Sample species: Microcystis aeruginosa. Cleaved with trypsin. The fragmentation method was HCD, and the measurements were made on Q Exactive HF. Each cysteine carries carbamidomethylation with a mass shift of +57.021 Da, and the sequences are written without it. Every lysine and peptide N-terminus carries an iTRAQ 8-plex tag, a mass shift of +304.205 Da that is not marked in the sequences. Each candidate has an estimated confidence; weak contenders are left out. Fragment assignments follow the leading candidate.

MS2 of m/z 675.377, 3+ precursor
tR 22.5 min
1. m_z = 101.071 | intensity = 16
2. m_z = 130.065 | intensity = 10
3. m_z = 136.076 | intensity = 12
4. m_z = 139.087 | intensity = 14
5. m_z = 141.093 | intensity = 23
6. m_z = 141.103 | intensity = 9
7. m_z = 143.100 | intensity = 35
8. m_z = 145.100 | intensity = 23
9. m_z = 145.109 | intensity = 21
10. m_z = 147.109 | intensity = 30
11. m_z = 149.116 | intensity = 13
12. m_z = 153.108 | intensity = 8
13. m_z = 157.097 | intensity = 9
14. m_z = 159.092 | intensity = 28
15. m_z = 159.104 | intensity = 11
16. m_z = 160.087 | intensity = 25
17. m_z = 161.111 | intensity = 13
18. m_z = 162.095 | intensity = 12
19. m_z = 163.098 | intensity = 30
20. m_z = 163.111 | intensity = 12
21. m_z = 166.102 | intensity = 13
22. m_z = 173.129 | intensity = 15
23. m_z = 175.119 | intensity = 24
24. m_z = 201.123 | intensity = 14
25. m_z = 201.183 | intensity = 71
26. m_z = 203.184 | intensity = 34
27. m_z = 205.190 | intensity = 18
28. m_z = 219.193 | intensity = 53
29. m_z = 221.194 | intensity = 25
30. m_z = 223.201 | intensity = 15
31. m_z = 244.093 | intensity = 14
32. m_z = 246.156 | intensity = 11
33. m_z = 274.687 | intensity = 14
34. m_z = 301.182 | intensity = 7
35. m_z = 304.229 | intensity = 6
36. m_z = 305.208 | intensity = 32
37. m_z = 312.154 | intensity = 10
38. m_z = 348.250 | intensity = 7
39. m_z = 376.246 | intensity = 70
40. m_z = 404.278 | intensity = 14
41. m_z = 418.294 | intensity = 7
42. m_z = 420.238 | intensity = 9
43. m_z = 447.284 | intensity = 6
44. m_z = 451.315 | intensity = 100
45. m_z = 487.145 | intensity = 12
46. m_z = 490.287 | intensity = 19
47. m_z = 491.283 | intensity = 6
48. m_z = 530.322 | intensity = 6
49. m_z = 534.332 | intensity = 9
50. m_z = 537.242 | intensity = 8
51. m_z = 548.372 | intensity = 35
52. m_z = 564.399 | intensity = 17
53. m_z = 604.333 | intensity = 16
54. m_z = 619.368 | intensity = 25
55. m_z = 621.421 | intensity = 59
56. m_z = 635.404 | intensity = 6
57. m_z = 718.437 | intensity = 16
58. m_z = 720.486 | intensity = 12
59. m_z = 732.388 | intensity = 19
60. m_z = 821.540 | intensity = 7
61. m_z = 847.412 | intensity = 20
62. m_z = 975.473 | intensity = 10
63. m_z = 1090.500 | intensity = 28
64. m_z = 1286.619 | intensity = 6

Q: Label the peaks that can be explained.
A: 101.07 is immonium Q, 305.21 is intact tag, 348.25 is a1, 376.25 is b1, 451.32 is y1, 490.29 is b2, 564.40 is y2, 604.33 is b3, 621.42 is y3, 720.49 is y4, 732.39 is b4, 821.54 is y5, 847.41 is b5, 975.47 is b6, 1090.50 is b7, 1286.62 is b9-H2O

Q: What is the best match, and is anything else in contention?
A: ANNQDQDLTVGIK (very high)

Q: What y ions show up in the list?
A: y1, y2, y3, y4 and y5.

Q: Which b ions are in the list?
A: b1, b2, b3, b4, b5, b6 and b7.